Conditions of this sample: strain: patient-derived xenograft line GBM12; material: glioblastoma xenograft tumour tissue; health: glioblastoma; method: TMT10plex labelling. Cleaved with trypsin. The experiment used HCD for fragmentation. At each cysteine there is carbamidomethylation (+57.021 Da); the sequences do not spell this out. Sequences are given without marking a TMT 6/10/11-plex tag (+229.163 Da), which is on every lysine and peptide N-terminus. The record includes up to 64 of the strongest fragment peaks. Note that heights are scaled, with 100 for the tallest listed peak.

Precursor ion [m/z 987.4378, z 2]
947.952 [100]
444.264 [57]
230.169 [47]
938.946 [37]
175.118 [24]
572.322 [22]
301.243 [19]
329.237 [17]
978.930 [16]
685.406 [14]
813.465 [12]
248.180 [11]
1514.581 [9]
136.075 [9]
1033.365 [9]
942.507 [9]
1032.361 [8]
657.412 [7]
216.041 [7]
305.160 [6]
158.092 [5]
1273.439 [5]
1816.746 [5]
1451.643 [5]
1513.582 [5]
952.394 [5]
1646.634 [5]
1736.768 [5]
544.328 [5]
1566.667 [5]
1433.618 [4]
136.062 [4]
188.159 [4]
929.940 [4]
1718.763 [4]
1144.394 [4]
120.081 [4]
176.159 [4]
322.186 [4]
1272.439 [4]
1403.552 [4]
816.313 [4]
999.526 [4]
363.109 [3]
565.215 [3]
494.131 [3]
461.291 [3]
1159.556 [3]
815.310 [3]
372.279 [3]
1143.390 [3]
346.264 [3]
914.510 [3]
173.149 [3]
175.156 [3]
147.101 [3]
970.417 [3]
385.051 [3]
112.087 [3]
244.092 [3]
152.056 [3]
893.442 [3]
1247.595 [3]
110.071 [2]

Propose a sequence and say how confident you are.
VDQLQEGCSYY[+79.9663]FR
Certainty: 0.85
Other contenders: VDQLQEGCSY[+79.9663]YFR (0.10)

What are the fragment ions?
175.118 = y1; 322.186 = y2; 565.215 = y3; 815.310 = y5; 1032.361 = y7; 329.237 = b1; 444.264 = b2; 572.322 = b3; 685.406 = b4; 813.465 = b5; 942.507 = b6; 999.526 = b7; 1159.556 = b8; 158.092 = y1-NH3; 305.160 = y2-NH3; 1143.390 = y8-H2O; 1272.439 = y9-NH3; 1513.582 = y11-NH3; 301.243 = a1; 544.328 = a3; 657.412 = a4; 914.510 = a6; 978.930 = precursor-NH3^2+; 244.092 = int. DQ; 494.131 = int. SYY[+79.9663]; 112.087 = immonium R-NH3; 120.081 = immonium F; 136.075 = immonium Y; 216.041 = immonium Y(ph); 230.169 = tag ion; 1033.365 = y7 isotope; 1144.394 = y8-H2O isotope; 1273.439 = y9-NH3 isotope

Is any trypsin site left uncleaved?
None.

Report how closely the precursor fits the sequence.
+0.9 ppm, based on a calculated m/z of 987.4369.

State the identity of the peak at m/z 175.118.
m/z 175.118 is due to y1, that is, the last residue (R), charge 1+.